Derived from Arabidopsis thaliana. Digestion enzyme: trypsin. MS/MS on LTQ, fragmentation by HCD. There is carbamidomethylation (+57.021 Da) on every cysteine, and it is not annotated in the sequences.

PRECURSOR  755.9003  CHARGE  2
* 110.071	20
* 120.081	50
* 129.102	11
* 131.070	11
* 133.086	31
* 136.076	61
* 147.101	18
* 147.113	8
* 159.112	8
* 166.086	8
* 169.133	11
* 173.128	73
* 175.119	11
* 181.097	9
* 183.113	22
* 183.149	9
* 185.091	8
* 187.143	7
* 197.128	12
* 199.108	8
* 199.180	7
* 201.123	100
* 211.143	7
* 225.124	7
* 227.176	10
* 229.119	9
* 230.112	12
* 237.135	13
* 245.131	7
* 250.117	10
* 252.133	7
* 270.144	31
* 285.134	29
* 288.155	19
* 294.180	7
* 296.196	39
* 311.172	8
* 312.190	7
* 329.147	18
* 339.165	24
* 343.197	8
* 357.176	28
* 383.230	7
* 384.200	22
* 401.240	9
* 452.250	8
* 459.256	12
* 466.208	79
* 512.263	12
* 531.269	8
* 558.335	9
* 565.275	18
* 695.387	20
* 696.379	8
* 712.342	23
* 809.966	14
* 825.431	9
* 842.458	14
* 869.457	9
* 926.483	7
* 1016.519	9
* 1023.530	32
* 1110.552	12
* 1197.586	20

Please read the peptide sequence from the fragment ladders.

Taking the precursor at m/z 755.9003 with its charge of 2+, we get a neutral mass of 1509.786 Da.

The y-ion series, read from the C-terminus, with a start of 19.018 (water plus a proton):
y2 329.147: +310.129 = a gap that fits F + Y (order open)
y3 466.208: +137.061 = H
y4 565.275: +99.067 = V
y5 712.342: +147.067 = F
y6 825.431: +113.089 = L/I
y7 926.483: +101.052 = T
y8 1023.530: +97.047 = P
y9 1110.552: +87.022 = S
y10 1197.586: +87.034 = S
MH+ exceeds the last y ion by 313.21, corresponding to an open gap

The b ions, taken from the N-terminus, build up from a proton (1.007):
b2 201.123: +200.116 = a gap that fits L/I + S, or T + V (order open)
b4 401.240: +200.117 = a gap that fits L/I + S, or T + V (order open)

Between the cleavages of b 201.123 and y 1197.586, by the precursor mass: 113.09 = L/I

Reading, N- to C-terminus: [200.116 Da]LSSPTLFVH[310.129 Da] (unresolved stretches are given as masses). Leu and Ile weigh the same, so both are written L.

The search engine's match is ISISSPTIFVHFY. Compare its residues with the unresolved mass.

IS weighs 200.116, for the gap of 200.116.
FY weighs 310.132, for the gap of 310.129.
The peptide's calculated mass is 1509.787 Da.

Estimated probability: 0.99
Ion assignments: imm(H) = 110.071, imm(F) = 120.081, imm(Y) = 136.076, a2 = 173.128, int PT-H2O = 181.097, b2-H2O = 183.113, int SP = 185.091, int PT = 199.108, b2 = 201.123, int VH = 237.135, int SIS-H2O = 270.144, int HF = 285.134, int SIS = 288.155, int PTI-H2O = 294.180, b3-H2O = 296.196, int PTI = 312.190, y2 = 329.147, b4-H2O = 383.230, int FVH = 384.200, b4 = 401.240, int PTIF = 459.256, y3 = 466.208, y8++ = 512.263, int FVHF = 531.269, y4 = 565.275, int PTIFVH = 695.387, y5 = 712.342, y6 = 825.431, y7 = 926.483, y8 = 1023.530, y9 = 1110.552, y10 = 1197.586